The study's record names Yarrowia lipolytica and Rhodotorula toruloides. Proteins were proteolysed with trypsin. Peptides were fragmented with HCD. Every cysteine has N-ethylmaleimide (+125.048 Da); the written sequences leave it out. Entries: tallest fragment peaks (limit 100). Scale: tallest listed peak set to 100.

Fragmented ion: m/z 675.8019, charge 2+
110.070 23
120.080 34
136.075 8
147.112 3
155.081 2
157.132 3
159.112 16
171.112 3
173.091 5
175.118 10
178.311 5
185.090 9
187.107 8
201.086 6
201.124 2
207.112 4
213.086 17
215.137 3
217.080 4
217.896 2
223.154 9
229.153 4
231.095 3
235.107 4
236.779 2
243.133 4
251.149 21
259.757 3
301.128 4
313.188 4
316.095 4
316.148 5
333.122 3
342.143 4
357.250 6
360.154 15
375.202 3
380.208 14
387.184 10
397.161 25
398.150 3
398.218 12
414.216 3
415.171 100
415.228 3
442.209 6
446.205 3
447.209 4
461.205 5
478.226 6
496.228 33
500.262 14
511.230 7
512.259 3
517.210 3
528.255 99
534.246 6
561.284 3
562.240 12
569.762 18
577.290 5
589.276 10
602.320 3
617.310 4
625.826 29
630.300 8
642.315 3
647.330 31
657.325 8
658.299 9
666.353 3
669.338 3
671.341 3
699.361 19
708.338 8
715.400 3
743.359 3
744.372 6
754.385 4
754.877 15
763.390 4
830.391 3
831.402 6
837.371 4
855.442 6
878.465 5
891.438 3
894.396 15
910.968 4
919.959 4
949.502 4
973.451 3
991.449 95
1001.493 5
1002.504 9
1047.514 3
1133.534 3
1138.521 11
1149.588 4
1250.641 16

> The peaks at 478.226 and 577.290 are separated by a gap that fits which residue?
A gap of 99.064 fits valine (V), residue mass 99.068.

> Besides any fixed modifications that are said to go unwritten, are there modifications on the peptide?
No modification to report.

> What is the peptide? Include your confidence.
{"DPFPGEMVSTDR": 0.99}

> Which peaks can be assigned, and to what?
Imm-F = 120.080 | y1 = 175.118 | a2 = 185.090 | b2 = 213.086 | b3-H2O = 342.143 | b3 = 360.154 | y4-NH3 = 461.205 | y4 = 478.226 | y9++ = 496.228 | y10++ = 569.762 | y5 = 577.290 | y6 = 708.338 | y7 = 837.371 | y8 = 894.396 | y9-H2O = 973.451 | y9 = 991.449 | y10 = 1138.521
Looks chimeric with: SVEAIQFPGQNHASTTPLK (3+, m/z 675.68): y1 = 147.112 | b2 = 187.107 | b3 = 316.148 | y3 = 357.250 | b4 = 387.184 | y12 = 1250.641